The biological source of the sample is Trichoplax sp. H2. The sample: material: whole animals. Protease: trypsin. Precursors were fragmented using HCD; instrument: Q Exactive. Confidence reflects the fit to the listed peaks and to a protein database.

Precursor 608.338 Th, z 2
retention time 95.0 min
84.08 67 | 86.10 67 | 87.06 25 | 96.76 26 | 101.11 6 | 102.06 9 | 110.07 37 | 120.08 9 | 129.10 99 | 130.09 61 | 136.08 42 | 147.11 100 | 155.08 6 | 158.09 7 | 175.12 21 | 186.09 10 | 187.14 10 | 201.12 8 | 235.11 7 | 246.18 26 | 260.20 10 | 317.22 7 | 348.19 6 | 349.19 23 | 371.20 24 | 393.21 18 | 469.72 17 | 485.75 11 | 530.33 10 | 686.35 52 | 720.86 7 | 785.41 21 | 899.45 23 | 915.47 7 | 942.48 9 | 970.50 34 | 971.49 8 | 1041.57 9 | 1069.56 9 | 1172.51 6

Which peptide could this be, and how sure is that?
RVDLSDVNAVK (prob. 0.99)

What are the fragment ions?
{"K-NH3 immonium": 84.08, "L/I immonium": 86.10, "N immonium": 87.06, "K immonium": 101.11, "y1-H2O": 129.10, "y1-NH3": 130.09, "y1": 147.11, "NA-CO internal": 158.09, "NA internal": 186.09, "LS internal": 201.12, "y2": 246.18, "y3": 317.22, "b3": 371.20, "b7²⁺": 393.21, "b9²⁺": 485.75, "y5": 530.33, "b6": 686.35, "b7": 785.41, "b8": 899.45, "y9-H2O": 942.48, "b9": 970.50, "y10-H2O": 1041.57, "b10": 1069.56}

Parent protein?
Methionine adenosyltransferase 2 subunit beta (TRIADDRAFT_25402, B3RYK5, Trichoplax adhaerens), residues 43 to 53.

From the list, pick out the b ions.
b3, b6, b7, b8, b9 and b10.

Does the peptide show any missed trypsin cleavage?
Yes, 1; the enzyme did not cut after R1.